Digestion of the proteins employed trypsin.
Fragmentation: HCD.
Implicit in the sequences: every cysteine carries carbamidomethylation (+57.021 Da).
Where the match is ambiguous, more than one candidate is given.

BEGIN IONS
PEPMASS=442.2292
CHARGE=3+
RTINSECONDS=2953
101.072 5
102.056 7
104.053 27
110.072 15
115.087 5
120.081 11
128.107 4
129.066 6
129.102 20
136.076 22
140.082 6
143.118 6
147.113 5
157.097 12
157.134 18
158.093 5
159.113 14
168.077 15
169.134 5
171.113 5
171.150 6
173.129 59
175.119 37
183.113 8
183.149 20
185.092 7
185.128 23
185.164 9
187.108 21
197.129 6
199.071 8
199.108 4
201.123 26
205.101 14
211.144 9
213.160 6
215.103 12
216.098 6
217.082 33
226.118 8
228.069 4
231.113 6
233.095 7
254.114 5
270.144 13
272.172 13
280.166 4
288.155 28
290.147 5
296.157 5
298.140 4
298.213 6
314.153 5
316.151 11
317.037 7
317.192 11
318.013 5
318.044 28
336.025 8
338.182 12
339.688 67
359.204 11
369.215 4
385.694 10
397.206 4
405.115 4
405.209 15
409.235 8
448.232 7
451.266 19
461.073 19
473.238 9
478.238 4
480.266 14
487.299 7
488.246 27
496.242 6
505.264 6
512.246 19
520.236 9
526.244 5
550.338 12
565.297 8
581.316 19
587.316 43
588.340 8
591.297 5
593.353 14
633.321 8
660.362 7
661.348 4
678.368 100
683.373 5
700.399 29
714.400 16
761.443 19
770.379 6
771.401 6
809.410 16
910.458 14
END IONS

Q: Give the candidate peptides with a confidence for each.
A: TN(deam)VVTMPTAHPR
ID confidence: 99%
Lower-ranked matches: none

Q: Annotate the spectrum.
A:
- immonium M, 104.053
- immonium H, 110.072
- y1-NH3, 158.093
- y1, 175.119
- b2-H2O, 199.071
- b2, 217.082
- PTA internal, 270.144
- y2, 272.172
- a3, 288.155
- b3-H2O, 298.140
- b3, 316.151
- y6^2, 339.688
- b4-H2O, 397.206
- y7^2, 405.209
- y3, 409.235
- y4, 480.266
- y9^2, 505.264
- y5, 581.316
- y6-H2O, 660.362
- y6-NH3, 661.348
- y6, 678.368
- y7, 809.410
- y8, 910.458

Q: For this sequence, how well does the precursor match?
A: Using the theoretical m/z of 442.2275, one obtains an error of +4.0 ppm.

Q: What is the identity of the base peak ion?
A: The m/z 678.368 peak is y6, meaning the last 6 residues (PTAHPR), charge 1+.

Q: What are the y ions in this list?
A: y1, y2, y3, y4, y5, y6, y7, y8 and y9.